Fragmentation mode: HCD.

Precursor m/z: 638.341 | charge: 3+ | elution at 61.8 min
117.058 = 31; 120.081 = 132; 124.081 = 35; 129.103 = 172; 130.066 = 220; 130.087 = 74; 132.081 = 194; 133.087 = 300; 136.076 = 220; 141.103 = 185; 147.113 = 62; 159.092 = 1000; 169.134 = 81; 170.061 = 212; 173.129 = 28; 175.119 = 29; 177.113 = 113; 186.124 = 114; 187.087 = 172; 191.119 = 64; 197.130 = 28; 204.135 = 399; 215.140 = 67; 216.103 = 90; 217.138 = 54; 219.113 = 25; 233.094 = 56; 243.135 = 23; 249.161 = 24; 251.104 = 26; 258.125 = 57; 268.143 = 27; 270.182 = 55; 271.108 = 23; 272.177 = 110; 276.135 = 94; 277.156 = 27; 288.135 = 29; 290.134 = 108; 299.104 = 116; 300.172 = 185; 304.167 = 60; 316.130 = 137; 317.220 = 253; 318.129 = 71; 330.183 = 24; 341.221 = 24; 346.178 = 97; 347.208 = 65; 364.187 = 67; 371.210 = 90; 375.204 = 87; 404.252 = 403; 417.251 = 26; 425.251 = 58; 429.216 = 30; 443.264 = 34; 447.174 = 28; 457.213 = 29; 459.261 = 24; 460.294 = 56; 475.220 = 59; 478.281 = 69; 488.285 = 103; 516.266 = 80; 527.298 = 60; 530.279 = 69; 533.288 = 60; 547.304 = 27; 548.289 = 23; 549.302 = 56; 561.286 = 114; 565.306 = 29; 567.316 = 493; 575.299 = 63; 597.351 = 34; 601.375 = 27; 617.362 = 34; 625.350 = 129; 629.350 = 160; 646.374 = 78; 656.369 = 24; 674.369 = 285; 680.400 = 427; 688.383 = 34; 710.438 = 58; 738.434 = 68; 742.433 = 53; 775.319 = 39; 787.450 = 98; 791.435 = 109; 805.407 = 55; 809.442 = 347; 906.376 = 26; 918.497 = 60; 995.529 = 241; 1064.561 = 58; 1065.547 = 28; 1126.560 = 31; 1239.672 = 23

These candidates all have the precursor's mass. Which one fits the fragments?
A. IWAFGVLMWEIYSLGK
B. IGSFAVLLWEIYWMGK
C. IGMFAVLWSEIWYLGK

Answer: A, IWAFGVLMWEIYSLGK. b and y ions matched to peaks: 15 for A, 2 for B and 5 for C.

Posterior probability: 0.99
Peak identities:
147.11: y1
204.14: y2
317.22: y3
404.25: y4
567.32: y5
680.40: y6
809.44: y7
995.53: y8
1126.56: y9
300.17: b2
371.21: b3
575.30: b5
674.37: b6
787.45: b7
918.50: b8
129.10: y1-18
130.09: y1-17
186.12: y2-18
549.30: y5-18
791.44: y7-18
272.18: a2
547.30: a5
646.37: a6
191.12: internal AF-28
215.14: internal EI-28
219.11: internal AF
233.09: internal YS-18
243.14: internal EI
249.16: internal IY-28
251.10: internal YS
258.13: internal WA
270.18: internal GVL
276.14: internal AFG
277.16: internal IY
288.14: internal WE-28
290.13: internal MW-28
304.17: internal FGV
316.13: internal WE
318.13: internal MW
346.18: internal IYS-18
364.19: internal IYS
375.20: internal AFGV
417.25: internal FGVL
429.22: internal WEI
447.17: internal MWE
530.28: internal VLMW
120.08: F immonium
136.08: Y immonium
159.09: W immonium